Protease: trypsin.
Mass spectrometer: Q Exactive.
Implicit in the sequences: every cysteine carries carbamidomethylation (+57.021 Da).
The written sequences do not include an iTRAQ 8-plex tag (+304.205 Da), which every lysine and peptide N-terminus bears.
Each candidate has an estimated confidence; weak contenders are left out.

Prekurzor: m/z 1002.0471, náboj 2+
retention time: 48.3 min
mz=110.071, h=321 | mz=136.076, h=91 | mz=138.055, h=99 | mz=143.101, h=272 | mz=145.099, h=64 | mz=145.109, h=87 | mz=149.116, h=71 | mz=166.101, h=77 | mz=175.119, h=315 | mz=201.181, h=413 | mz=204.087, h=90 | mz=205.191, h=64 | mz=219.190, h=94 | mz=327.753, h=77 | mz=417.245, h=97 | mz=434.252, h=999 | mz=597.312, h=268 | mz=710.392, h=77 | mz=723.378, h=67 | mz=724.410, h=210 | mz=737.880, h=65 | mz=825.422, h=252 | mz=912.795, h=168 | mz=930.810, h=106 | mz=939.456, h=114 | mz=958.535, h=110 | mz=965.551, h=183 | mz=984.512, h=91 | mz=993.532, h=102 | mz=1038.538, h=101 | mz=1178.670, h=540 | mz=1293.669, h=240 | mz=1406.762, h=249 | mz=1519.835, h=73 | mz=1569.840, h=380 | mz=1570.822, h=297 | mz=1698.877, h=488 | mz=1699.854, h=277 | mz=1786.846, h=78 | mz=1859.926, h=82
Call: EYLDNVQLGHILER
How sure: very strong
Other possibilities: none
PTMs: only the fixed ones; Calculated monoisotopic mass: 2002.0790 Da; Mass error: +0.3 ppm; Matched intensity: 58%; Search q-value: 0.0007; Precursor neutral mass: 2002.080 Da; Order not shown by the fragments: Q7-L8, G9-I11, L12-E13
Labelled peaks: 434.25 is b1 | 1178.67 is y10 | 1569.84 is y13 | 110.07 is H immonium | 175.12 is y1 | 597.31 is b2 | 825.42 is b4 | 1406.76 is y12 | 1293.67 is y11 | 724.41 is y6 | 965.55 is y8 | 939.46 is b5 | 993.53 is precursor-17^2 | 1038.54 is b6 | 417.25 is y3 | 136.08 is Y immonium | 710.39 is b3